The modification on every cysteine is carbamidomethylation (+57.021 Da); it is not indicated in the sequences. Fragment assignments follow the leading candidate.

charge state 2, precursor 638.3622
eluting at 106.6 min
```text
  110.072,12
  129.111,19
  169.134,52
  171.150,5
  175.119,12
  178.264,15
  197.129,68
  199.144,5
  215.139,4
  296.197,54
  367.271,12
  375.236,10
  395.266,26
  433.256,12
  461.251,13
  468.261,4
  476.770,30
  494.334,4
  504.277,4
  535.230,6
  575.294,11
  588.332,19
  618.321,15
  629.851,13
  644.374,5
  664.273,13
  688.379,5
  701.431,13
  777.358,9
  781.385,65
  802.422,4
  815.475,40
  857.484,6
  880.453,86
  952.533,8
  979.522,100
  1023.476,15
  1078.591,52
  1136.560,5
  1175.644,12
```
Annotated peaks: a3 296.20; y7 815.48; y8++ 476.77; y6 701.43; precursor-NH3++ 629.85; b4 461.25; imm(H) 110.07; y1 175.12; a4 433.26; b5 575.29; y3 375.24; y8 952.53; b6 688.38; b7 802.42; y8-NH3++ 468.26
Proposed peptide: (pyro)-QVLHNINVTVR (confidence 0.98)
Error: +0.3 ppm
Explained intensity: 28%
Bonds covered: 7 of 10
Protein match: Xylose ABC transporter, ATP-binding protein (gguA, Q2K5F6)
Likely interfering peptide: VPVVVYNELSR, 2+, precursor 637.86. Ions: b2 197.13; b4 395.27; b5 494.33; y4 504.28; y5 618.32; y6 781.39; y7 880.45; y8 979.52; y9 1078.59; y10 1175.64

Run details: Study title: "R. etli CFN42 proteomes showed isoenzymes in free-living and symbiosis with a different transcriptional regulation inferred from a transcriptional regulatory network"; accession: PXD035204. Sample from Rhizobium etli CFN 42. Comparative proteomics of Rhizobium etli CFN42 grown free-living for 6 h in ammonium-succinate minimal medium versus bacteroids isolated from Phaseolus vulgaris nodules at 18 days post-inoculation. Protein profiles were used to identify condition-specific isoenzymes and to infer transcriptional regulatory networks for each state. Experimental condition: strain: CFN42; material: free-living cells; setting: free-living culture; time: 6 h growth; medium: minimal medium with ammonium chloride and succinate. Enzyme used for proteolysis: trypsin. Mass spectrometer LTQ, fragmentation HCD.